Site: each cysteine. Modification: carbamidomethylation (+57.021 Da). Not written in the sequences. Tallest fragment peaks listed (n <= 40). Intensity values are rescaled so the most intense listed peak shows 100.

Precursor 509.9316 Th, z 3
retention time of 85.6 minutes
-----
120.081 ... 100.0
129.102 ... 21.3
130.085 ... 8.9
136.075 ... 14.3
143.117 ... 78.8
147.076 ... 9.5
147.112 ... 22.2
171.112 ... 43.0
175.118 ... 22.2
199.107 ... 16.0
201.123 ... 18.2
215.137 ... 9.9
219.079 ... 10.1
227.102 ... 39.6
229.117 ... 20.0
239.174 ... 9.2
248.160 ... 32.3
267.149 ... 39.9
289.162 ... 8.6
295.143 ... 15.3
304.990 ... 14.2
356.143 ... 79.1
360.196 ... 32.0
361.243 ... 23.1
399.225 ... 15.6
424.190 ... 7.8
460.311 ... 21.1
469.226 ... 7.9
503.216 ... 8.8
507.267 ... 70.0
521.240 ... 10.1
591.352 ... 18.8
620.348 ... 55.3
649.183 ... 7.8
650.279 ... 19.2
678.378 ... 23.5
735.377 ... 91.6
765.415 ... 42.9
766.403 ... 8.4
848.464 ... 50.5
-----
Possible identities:
#1 FFPEEISSMVLTK	firm, 99%
Mods: none; Formula: C71H110N14O21S; Calculated monoisotopic mass: 1526.7691 Da; Matched intensity: 42%; Cleavages seen: 10 of 12; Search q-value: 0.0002
Identified fragments: Imm-F 120.081 | y1-H2O 129.102 | y1-NH3 130.085 | y1 147.112 | y2 248.160 | a2 267.149 | b2 295.143 | int. PEE 356.143 | y3 361.243 | y4 460.311 | int. PEEI 469.226 | b4 521.240 | y5 591.352 | b5 650.279 | y6 678.378 | y7 765.415

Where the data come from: Proteolysis was carried out with trypsin. For these measurements the instrument was Q Exactive HF-X and fragmentation was done by HCD.